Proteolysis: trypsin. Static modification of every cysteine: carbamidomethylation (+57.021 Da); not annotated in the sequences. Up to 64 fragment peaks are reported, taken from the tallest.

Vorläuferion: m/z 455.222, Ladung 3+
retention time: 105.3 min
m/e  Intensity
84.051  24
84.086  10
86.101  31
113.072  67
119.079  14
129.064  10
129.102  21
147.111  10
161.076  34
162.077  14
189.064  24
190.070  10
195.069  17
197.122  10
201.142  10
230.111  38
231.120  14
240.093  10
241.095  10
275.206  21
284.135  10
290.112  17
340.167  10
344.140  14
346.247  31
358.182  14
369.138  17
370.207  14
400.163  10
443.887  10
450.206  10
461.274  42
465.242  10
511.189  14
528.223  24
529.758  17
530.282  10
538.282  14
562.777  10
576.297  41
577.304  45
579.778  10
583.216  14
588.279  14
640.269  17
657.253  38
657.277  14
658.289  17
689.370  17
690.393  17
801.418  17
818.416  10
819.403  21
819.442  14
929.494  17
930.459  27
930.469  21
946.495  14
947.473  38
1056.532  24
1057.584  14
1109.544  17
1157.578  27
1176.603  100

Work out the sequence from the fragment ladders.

In neutral form, the 3+ precursor at m/z 455.222 has a mass of 1362.644 Da.

y ladder as read from the C-terminus, with water plus a proton (19.018) as the base:
y1 147.111: +128.093 = K
y2 275.206: +128.095 = K
y3 346.247: +71.041 = A
y4 461.274: +115.027 = D
y5 576.297: +115.023 = D
y6 689.370: +113.073 = L/I
y7 818.416: +129.046 = E
What remains between the final y ion and the whole peptide (MH+)? 545.24 = a gap of unknown composition

Here is the b series, read from the N-terminus and starting from a proton (1.007):
b2 189.064: +188.057 = a gap that could be G + M
b3 290.112: +101.048 = T

The complement of y 818.416 lies 256.13 from b 290.112: a gap consistent with Q + Q

Together the steps give {188.057}T{256.13}ELDDAKK, with each open stretch written as its mass. Each L may be isoleucine.

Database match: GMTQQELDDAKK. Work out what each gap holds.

188.057 = GM (calculated 188.062)
256.13 = QQ (calculated 256.117)
Calculated mass 1362.645 Da; observed 1362.644 Da.

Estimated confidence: secure
Matched peaks: 147.11 y1 +K; 275.21 y2 +K; 346.25 y3 +A; 461.27 y4 +D; 576.30 y5 +D; 689.37 y6 +L; 818.42 y7 +E; 946.50 y8 +Q; 588.28 y10++ +TQ; 189.06 b2 +GM; 290.11 b3 +T; 129.10 y1-H2O; 801.42 y7-NH3; 465.24 y8-NH3++; 1056.53 y9-H2O; 1157.58 y10-H2O; 579.78 y10-NH3++; 400.16 b4-H2O; 528.22 b5-H2O; 657.28 b6-H2O; 161.08 a2; 344.14 LDD internal